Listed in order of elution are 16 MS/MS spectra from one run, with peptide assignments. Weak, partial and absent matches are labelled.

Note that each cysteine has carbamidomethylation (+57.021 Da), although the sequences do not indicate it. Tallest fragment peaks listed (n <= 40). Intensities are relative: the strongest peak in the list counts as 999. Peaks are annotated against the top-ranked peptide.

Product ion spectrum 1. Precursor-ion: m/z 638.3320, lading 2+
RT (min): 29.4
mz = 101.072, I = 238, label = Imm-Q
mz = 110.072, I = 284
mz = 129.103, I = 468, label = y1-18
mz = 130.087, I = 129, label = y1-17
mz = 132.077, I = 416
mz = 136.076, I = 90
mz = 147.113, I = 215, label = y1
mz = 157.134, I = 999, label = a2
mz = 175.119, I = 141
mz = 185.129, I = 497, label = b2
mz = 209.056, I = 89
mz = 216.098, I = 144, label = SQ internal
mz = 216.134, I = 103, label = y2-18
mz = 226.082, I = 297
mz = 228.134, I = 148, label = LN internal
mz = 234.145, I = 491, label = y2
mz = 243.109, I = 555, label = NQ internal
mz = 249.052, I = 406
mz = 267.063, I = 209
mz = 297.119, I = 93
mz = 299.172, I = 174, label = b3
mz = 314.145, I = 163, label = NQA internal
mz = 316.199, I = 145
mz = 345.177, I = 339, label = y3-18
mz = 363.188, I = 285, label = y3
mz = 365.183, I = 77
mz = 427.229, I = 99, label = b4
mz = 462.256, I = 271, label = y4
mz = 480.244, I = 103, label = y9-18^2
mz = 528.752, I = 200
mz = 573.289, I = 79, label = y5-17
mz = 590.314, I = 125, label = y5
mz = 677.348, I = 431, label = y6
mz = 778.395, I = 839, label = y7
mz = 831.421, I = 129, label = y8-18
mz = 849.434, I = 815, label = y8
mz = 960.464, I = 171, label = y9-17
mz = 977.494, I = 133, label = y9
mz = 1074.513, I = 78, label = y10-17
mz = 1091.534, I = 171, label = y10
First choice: ALNQATSQVESK
Assignment confidence: confident
Mods: none
Mass error: +2.2 ppm
Bonds covered: 10 of 11
From protein: Ribosome-binding protein 1 (RRBP1, Q9P2E9)
Taxon: Homo sapiens
Measured neutral mass: 1274.649 Da

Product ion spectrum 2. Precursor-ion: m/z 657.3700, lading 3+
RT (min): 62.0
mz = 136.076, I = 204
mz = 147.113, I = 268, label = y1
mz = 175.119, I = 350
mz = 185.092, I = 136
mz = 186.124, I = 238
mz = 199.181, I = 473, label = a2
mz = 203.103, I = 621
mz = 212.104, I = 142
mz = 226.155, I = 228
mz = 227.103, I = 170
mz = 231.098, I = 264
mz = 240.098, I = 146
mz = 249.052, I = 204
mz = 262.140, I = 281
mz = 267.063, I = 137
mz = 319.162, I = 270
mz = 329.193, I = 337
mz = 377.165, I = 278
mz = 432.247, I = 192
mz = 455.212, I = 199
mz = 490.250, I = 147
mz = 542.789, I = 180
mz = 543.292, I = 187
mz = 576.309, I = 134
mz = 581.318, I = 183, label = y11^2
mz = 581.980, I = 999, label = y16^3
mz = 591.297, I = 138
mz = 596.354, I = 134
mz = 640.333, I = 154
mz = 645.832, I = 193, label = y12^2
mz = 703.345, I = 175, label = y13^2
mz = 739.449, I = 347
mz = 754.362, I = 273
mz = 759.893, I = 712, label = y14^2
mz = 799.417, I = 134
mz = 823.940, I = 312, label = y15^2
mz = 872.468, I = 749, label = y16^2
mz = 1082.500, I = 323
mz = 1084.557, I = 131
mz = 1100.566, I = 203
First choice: LLPKLDELRDEGKASSAK
Assignment confidence: probable
Mods: none
Mass error: +1.9 ppm
Bonds covered: 7 of 17
From protein: Albumin (ALB, P02768)
Taxon: Homo sapiens
Measured neutral mass: 1969.088 Da

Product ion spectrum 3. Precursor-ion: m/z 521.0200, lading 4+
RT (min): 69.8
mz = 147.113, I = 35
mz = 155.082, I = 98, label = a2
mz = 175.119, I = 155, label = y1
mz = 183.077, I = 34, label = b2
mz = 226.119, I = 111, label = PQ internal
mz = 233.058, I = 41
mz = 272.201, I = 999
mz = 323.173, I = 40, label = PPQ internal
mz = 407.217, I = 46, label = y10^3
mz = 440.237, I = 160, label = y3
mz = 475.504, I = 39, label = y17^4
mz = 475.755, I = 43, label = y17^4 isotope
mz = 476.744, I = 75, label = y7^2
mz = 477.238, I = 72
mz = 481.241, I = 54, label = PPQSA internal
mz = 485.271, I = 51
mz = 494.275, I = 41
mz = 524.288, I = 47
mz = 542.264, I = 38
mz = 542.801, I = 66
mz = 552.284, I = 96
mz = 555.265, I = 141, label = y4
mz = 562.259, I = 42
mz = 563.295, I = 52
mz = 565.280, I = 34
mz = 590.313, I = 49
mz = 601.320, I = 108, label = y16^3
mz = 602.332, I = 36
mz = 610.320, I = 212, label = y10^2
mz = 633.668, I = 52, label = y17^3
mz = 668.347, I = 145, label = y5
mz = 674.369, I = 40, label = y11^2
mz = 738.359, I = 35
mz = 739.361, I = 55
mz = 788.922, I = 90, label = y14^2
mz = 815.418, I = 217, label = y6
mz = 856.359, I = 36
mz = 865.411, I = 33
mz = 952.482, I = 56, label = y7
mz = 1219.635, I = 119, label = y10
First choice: (pyro)-QAPPQSAAKPGLHFIDQHR
Assignment confidence: probable
Mods: cyclisation to pyroglutamate on the N-terminus
Mass error: -4.5 ppm
Bonds covered: 11 of 18
From protein: Apoptosis-associated speck-like protein containing a CARD (PYCARD, Q9ULZ3)
Taxon: Homo sapiens
Measured neutral mass: 2080.051 Da

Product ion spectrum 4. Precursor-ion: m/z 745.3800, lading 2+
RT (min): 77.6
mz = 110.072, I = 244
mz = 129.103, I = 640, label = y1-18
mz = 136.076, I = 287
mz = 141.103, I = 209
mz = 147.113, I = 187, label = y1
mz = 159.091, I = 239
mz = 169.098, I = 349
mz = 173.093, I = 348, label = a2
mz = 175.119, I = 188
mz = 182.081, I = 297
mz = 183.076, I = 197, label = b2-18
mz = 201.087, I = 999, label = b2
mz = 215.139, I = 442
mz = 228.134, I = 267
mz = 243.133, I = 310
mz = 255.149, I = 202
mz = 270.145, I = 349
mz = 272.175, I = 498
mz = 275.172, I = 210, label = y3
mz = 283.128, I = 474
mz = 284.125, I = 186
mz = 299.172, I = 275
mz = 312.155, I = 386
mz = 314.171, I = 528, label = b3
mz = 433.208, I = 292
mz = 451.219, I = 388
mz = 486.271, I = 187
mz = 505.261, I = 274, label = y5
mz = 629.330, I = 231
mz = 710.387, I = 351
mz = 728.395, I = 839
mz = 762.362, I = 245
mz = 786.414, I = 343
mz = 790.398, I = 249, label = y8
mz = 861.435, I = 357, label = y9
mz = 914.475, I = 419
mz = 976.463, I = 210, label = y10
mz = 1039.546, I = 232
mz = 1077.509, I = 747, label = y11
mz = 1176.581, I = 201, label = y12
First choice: EALVTDAGEVTEAGK
Assignment confidence: probable
Mods: none
Mass error: +9.8 ppm
Bonds covered: 9 of 14
From protein: Stalled ribosome sensor GCN1 (GCN1, Q92616)
Taxon: Homo sapiens
Measured neutral mass: 1488.745 Da

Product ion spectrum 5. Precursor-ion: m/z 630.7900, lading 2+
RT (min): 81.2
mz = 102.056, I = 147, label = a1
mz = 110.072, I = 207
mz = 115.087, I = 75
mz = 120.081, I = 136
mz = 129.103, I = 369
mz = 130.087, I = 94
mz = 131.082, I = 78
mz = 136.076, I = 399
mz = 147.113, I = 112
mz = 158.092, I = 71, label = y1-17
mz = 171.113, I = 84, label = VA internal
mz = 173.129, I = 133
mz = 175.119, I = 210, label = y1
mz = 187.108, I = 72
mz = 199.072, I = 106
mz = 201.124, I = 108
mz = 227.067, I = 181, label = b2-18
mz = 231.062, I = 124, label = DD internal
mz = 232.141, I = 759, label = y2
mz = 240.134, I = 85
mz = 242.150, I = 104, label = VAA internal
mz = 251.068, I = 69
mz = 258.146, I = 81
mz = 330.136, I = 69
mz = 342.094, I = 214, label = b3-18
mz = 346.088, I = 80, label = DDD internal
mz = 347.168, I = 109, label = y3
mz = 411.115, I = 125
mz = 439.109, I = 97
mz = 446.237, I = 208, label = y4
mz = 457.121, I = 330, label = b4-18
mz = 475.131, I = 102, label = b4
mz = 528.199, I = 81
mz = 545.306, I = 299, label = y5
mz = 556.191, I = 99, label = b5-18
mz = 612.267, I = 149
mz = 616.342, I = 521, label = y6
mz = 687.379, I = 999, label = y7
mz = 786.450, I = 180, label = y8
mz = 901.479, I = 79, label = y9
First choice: EDDDVAAVVDGR
Assignment confidence: confident
Mods: none
Mass error: +2.0 ppm
Bonds covered: 9 of 11
From protein: Glutamine--fructose-6-phosphate aminotransferase [isomerizing] 1 (GFPT1, Q06210)
Taxon: Homo sapiens
Measured neutral mass: 1259.565 Da

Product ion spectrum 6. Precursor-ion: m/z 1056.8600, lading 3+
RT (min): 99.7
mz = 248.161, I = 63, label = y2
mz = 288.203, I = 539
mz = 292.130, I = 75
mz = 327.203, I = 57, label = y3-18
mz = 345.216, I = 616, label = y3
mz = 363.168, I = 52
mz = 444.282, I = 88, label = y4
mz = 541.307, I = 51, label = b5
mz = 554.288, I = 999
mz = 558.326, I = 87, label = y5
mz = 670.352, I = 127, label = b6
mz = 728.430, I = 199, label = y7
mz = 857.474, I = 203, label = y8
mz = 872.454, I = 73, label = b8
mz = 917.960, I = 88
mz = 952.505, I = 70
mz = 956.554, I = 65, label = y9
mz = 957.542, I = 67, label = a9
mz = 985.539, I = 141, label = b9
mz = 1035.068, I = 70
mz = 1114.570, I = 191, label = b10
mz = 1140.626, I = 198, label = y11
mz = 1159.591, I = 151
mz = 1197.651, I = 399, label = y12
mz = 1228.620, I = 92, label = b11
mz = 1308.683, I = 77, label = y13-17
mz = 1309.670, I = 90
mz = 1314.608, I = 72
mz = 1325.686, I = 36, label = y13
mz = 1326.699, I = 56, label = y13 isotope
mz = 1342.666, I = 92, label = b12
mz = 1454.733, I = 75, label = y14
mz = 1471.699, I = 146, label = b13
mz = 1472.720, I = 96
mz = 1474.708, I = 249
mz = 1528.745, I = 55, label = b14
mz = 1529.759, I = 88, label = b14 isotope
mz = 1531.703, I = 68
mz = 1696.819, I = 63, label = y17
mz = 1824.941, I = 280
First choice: TSRPVETTLENNEGGQEQGPSVEGLNVPTK picked at isotope +1
Assignment confidence: probable
Mods: none
Bonds covered: 20 of 29
From protein: ADP-ribosylation factor GTPase-activating protein 3 (ARFGAP3, Q9NP61)
Taxon: Homo sapiens
Measured neutral mass: 3167.558 Da (M+1 peak)

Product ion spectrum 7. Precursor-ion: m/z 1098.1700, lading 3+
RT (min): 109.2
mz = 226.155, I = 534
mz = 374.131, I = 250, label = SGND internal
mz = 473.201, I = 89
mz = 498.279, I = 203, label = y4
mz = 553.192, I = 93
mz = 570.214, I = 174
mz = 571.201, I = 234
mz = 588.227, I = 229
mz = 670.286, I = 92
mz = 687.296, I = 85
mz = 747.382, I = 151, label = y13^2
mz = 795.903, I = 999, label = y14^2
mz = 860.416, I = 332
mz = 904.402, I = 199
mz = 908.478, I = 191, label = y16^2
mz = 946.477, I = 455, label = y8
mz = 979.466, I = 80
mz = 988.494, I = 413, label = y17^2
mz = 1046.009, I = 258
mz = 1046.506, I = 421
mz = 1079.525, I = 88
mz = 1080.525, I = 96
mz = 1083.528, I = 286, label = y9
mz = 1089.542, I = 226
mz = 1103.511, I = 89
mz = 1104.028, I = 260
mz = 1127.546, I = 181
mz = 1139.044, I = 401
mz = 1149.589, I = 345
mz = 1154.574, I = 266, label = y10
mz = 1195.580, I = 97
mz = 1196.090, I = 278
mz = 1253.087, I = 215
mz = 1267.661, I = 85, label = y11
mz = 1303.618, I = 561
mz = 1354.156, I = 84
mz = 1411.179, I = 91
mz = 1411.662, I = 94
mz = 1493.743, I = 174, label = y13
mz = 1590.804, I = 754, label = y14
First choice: (ac)-DSGNDVTDIADDGCPKPPEIAHGYVEHSVR
Assignment confidence: probable
Mods: acetylation on the N-terminus
Mass error: +4.3 ppm
Bonds covered: 9 of 29
From protein: Haptoglobin (HP, P00738)
Taxon: Homo sapiens
Measured neutral mass: 3291.488 Da

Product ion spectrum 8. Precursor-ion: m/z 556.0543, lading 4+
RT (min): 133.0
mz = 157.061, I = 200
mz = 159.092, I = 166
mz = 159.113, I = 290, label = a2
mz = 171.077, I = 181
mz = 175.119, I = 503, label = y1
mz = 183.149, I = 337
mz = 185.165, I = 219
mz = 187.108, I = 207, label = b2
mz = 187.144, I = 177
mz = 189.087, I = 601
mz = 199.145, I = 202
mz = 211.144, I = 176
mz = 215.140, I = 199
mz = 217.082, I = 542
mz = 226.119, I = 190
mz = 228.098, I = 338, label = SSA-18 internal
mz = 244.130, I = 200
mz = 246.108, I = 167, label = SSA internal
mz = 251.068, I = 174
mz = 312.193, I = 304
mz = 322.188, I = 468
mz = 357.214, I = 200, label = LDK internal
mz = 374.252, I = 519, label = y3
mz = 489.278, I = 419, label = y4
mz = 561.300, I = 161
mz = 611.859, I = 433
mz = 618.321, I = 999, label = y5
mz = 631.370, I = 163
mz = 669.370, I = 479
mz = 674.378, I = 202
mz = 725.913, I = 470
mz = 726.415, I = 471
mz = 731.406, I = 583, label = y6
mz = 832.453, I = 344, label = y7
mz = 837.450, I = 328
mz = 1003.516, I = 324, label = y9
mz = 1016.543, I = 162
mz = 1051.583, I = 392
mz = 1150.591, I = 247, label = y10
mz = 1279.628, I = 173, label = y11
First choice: VSSALDKLKEFGNTLEDKAR
Assignment confidence: confident
Mods: none
Mass error: +5.9 ppm
Bonds covered: 10 of 19
From protein: Apolipoprotein C-I (APOC1, P02654)
Taxon: Homo sapiens
Measured neutral mass: 2220.188 Da

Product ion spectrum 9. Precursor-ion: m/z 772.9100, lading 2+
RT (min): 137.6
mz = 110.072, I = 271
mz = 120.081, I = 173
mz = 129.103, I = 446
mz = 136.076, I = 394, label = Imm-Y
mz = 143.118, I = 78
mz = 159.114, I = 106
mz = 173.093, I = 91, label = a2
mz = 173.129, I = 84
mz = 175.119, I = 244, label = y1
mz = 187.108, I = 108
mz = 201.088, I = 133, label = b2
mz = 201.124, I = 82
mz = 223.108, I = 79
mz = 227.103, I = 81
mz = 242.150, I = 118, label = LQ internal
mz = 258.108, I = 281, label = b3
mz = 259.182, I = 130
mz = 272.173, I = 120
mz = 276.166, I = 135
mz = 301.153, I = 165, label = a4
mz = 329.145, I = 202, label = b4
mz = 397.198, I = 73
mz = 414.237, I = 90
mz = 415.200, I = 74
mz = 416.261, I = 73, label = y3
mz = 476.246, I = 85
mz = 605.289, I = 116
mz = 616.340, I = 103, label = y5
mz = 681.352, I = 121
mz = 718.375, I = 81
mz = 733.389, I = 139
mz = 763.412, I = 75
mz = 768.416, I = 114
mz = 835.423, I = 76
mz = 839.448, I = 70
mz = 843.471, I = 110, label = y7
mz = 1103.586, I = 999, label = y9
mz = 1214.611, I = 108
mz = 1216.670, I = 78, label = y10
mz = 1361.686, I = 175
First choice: AEGALPYNLAELQR
Assignment confidence: confident
Mods: none
Mass error: +3.9 ppm
Bonds covered: 8 of 13
From protein: Electrogenic aspartate/glutamate antiporter SLC25A12, mitochondrial (SLC25A12, O75746)
Taxon: Homo sapiens
Measured neutral mass: 1543.805 Da

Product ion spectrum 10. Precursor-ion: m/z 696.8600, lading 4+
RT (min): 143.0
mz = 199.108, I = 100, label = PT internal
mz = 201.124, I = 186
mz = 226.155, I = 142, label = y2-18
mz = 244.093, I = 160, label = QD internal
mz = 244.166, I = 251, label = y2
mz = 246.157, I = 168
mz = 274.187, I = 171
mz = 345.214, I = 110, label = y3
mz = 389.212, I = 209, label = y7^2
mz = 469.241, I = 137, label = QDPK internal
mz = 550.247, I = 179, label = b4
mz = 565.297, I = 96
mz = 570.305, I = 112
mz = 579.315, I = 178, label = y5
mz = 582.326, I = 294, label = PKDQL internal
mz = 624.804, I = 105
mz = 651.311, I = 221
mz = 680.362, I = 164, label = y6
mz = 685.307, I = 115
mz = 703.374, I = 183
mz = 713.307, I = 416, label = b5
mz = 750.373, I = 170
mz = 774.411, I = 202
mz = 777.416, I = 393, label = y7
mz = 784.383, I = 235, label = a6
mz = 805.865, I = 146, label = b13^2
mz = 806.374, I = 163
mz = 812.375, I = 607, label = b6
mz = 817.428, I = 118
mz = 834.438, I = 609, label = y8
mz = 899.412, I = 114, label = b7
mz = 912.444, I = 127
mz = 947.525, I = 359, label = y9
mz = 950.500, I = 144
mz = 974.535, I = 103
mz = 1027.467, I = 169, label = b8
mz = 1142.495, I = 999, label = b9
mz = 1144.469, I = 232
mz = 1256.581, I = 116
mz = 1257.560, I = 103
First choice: RDFMYVSQDPKDQLLLGPTYATPK picked at isotope +1
Assignment confidence: probable
Mods: none
Bonds covered: 14 of 23
From protein: Trifunctional enzyme subunit beta, mitochondrial (HADHB, P55084)
Taxon: Homo sapiens
Measured neutral mass: 2783.411 Da (M+1 peak)

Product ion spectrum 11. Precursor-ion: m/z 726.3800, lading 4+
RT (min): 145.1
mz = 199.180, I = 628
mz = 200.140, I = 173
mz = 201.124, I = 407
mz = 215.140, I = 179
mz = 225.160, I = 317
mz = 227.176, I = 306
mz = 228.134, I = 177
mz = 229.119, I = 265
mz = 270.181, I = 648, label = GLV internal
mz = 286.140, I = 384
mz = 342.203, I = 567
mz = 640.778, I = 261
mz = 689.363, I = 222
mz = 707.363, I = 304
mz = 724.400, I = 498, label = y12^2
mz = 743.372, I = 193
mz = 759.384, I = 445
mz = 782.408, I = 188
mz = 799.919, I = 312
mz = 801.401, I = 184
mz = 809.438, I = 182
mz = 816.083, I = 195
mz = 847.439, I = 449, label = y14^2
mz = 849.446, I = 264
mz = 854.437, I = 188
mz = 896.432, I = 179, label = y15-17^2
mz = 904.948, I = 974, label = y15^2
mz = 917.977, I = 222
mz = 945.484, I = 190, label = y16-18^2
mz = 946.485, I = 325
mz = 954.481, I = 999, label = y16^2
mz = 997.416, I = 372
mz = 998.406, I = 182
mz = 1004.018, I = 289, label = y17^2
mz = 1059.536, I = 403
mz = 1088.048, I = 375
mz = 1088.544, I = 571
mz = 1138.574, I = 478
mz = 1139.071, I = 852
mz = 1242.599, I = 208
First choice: (ac)-LIAEEKGLVVDMDGFEEERKLAQLK
Assignment confidence: likely
Competing matches: LIAEEK(ac)GLVVDMDGFEEERKLAQLK [unlikely]
Localization is not certain.
From protein: Alanine--tRNA ligase, cytoplasmic (AARS1, P49588)
Taxon: Homo sapiens
Measured neutral mass: 2901.491 Da

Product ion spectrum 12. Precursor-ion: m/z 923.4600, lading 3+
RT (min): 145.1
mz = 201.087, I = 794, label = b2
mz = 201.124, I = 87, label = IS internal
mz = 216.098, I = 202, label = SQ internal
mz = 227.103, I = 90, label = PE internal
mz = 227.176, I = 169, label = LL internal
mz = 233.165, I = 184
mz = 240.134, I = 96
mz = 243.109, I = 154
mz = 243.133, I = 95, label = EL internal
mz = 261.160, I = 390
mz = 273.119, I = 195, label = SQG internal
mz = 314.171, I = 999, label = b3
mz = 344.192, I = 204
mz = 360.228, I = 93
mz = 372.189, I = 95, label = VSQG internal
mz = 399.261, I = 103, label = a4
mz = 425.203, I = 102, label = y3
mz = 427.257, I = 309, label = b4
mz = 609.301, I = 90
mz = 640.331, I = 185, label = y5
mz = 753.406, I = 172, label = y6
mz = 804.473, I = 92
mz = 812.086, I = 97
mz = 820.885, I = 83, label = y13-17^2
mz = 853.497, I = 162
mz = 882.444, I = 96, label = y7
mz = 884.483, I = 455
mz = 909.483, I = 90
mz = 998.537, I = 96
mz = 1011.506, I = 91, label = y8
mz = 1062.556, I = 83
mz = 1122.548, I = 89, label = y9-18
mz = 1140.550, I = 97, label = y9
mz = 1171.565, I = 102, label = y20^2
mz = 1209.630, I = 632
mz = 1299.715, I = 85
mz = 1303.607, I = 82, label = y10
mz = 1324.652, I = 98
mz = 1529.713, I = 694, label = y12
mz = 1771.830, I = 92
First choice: AELLVSQGVVN(deam)QPEYEEEISKYDK
Assignment confidence: unlikely
Competing matches: AELLVSQ(deam)GVVNQPEYEEEISKYDK [unlikely]; AELLVSQGVVNQPEYEEEISKYDK picked at isotope +1 [unlikely]; AELLVSQGVVNQ(deam)PEYEEEISKYDK [unlikely]
From protein: 2-oxoglutarate dehydrogenase complex component E1 (OGDH, Q02218)
Taxon: Homo sapiens
Measured neutral mass: 2767.358 Da

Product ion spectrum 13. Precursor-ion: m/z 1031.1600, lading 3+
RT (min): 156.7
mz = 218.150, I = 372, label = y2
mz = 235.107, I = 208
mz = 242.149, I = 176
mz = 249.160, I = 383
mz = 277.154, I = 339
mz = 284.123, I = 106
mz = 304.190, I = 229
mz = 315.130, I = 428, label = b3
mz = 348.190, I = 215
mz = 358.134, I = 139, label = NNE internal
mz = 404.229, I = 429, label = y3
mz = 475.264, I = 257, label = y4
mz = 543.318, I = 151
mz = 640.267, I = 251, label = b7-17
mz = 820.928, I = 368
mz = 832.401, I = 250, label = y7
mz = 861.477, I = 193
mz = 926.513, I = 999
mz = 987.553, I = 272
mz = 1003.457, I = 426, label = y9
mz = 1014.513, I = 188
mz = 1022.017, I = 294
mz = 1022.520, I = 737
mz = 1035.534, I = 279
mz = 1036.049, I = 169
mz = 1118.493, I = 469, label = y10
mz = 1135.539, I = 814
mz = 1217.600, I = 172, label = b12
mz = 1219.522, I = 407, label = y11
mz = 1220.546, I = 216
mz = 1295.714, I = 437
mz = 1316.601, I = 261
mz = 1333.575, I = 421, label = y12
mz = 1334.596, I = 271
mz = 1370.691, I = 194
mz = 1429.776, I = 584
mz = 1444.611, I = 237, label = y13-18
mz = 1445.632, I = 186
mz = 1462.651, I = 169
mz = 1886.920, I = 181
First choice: AENAGDVAFVKDVTVLQ(deam)NTDGNNNEAWAK
Assignment confidence: unlikely
Competing matches: AENAGDVAFVKDVTVLQNTDGNNNEAWAK picked at isotope +1 [unlikely]; AEN(deam)AGDVAFVKDVTVLQNTDGNNNEAWAK [unlikely]
From protein: Lactotransferrin (LTF, P02788)
Taxon: Homo sapiens
Measured neutral mass: 3090.458 Da

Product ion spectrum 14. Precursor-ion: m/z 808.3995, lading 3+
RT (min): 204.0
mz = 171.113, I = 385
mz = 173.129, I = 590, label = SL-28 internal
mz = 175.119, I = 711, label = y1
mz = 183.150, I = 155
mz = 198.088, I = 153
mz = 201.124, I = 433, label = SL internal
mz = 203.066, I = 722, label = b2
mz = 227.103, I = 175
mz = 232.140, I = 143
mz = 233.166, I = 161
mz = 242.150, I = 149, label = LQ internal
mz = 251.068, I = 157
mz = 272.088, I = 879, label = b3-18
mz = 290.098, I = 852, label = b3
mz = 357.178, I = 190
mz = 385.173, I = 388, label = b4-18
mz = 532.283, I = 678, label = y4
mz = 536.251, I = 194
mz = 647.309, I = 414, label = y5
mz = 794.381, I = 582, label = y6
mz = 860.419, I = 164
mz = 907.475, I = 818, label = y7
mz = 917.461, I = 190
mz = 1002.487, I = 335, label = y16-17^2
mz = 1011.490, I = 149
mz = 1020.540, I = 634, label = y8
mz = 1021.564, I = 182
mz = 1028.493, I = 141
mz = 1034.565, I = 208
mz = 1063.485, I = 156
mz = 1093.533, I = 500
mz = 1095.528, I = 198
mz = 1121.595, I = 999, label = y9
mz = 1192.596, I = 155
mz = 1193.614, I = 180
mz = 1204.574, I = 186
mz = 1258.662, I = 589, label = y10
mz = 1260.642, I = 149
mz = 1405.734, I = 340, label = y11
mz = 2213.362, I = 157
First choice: SDSLQEMINFHTILFDQTQR
Assignment confidence: confident
Mods: none
Mass error: +7.4 ppm
Bonds covered: 11 of 19
From protein: Arf-GAP with coiled-coil, ANK repeat and PH domain-containing protein 2 (ACAP2, Q15057)
Taxon: Homo sapiens
Measured neutral mass: 2422.177 Da

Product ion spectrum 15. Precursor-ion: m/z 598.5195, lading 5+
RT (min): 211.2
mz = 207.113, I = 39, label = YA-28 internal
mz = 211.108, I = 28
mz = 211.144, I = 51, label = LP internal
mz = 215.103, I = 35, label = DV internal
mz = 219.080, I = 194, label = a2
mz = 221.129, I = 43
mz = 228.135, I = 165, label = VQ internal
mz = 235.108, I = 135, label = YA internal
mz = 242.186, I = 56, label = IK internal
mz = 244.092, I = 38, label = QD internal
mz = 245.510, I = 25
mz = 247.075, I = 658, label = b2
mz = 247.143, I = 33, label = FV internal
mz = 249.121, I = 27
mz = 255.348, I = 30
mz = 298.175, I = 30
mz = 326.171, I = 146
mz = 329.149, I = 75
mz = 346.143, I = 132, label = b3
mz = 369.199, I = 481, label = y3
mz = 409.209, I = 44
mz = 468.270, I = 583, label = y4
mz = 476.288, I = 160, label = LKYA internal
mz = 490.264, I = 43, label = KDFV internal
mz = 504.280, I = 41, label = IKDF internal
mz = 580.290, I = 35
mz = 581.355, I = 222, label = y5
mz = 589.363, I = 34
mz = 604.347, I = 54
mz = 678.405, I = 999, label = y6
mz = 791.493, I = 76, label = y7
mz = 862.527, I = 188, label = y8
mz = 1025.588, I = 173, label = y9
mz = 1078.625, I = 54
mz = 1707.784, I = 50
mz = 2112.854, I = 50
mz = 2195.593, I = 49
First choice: MDVQGSTQDSAIKDFVLKYALPLVGHR
Assignment confidence: probable
Mods: none
Mass error: +2.4 ppm
Bonds covered: 9 of 26
From protein: Protein disulfide-isomerase A4 (PDIA4, P13667)
Taxon: Homo sapiens
Measured neutral mass: 2987.561 Da

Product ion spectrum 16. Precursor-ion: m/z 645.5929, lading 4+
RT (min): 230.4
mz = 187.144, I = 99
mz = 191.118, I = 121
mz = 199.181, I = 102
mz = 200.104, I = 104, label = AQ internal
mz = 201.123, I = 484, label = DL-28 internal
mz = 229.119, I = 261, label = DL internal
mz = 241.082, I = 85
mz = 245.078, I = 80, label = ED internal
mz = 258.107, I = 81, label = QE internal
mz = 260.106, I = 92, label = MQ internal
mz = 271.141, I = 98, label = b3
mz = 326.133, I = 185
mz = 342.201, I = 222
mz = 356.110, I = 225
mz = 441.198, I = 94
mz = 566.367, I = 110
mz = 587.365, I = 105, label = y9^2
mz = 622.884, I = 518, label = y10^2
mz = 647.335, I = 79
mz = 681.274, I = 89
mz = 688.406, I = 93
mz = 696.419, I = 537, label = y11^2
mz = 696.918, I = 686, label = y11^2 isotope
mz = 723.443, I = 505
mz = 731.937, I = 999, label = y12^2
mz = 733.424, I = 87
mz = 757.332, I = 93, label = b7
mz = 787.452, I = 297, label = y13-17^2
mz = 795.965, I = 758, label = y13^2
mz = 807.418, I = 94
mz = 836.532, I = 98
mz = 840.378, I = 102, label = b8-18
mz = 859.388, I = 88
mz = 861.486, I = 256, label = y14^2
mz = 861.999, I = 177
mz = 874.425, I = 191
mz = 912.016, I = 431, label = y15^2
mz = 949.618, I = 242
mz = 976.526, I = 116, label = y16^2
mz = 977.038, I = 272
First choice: AAQEDLETMQAFAQVFNKLIRR
Assignment confidence: probable
Mods: none
Mass error: +3.8 ppm
Bonds covered: 9 of 21
From protein: eIF5-mimic protein 2 (BZW1, Q7L1Q6)
Taxon: Homo sapiens
Measured neutral mass: 2578.342 Da

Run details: The sample is from Homo sapiens. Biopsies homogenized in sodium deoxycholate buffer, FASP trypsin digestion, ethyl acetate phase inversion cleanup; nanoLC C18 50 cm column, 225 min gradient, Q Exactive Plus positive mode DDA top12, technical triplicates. Recorded for this sample: material: colon mucosa biopsy (sigmoid); clinical group: ulcerative colitis (non-inflamed tissue); method: nanoLC C18, Q Exactive Plus, positive DDA, label-free. Acquired with HCD fragmentation.